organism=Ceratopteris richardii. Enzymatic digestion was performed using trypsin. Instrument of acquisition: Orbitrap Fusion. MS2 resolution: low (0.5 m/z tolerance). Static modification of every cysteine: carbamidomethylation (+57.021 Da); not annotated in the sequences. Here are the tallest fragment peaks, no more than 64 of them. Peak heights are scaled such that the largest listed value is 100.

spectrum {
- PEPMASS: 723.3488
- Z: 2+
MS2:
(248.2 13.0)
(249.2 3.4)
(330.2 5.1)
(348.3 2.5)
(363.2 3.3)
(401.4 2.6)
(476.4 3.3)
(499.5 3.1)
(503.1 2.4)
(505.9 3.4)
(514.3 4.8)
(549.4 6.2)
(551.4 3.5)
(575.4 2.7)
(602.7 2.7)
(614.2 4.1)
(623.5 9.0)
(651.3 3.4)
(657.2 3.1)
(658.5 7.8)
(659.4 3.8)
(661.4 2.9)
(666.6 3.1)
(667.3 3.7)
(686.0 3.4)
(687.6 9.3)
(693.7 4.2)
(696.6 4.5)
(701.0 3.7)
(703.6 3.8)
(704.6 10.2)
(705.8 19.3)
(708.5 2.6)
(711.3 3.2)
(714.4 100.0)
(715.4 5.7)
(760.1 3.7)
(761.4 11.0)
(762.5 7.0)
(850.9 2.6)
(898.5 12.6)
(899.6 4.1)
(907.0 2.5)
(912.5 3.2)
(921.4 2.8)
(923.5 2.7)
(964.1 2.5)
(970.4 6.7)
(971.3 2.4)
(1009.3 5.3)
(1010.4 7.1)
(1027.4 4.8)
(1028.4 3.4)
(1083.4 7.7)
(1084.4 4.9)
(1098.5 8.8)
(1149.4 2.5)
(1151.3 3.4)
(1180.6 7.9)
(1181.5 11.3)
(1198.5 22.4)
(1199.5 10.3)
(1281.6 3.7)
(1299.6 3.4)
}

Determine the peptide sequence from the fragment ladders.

The 2+ precursor ion, m/z 723.3488, has neutral mass 1444.683 Da.

With water plus a proton (19.018) as the starting point, the y ladder from the C-terminus reads:
y2 248.2: +229.2 = possibly D + N, or K/Q + T
y3 363.2: +115.0 = D
y4 476.4: +113.2 = L/I
y5 575.4: +99.0 = V
y? 761.4: +186.0 = possibly W, or A + D, or E + G, or S + V
y? 898.5: +137.1 = H
y? 1027.4: +128.9 = E
y? 1098.5: +71.1 = A
What remains between the final y ion and the whole peptide (MH+)? 347.2 = a stretch that the mass alone does not identify

b ions in order from the N-terminus, measured from a proton (1.007):
b? 970.4: +969.4 = a stretch that the mass alone does not identify
b? 1198.5: +228.1 = possibly D + L/I, or E + V, or M + P, or N + N
b? 1299.6: +101.1 = T
What is left from the last b ion to MH+ less water: 128.1 = K/Q

The steps fix (347.2 Da)AEH(186.0 Da)VLDT(K/Q), where a mass stands for residues that they leave open. Read L as L or I.

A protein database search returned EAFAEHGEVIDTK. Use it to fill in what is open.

Gap 347.2 -> EAF (347.148)
Gap 186.0 -> GE (186.064)
Calculated mass 1444.683 Da; observed 1444.683 Da.

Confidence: 99%
Marked peaks:
- 714.4: precursor-H2O++
- 1198.5: b11
- 248.2: y2
- 898.5: y8
- 1181.5: b11-NH3
- 761.4: y7
- 1199.5: b11 iso1
- 623.5: y11++
- 1098.5: y10
- 1180.6: b11-H2O
- 1010.4: y9-NH3
- 762.5: y7 iso1
- 970.4: b9
- 330.2: b3-H2O
- 1027.4: y9
- 514.3: y9++
- 899.6: y8 iso1
- 667.3: b6-H2O
- 1281.6: b12-H2O
- 1028.4: y9 iso1
- 1299.6: b12
- 476.4: y4
- 363.2: y3
- 575.4: y5
- 971.3: b9 iso1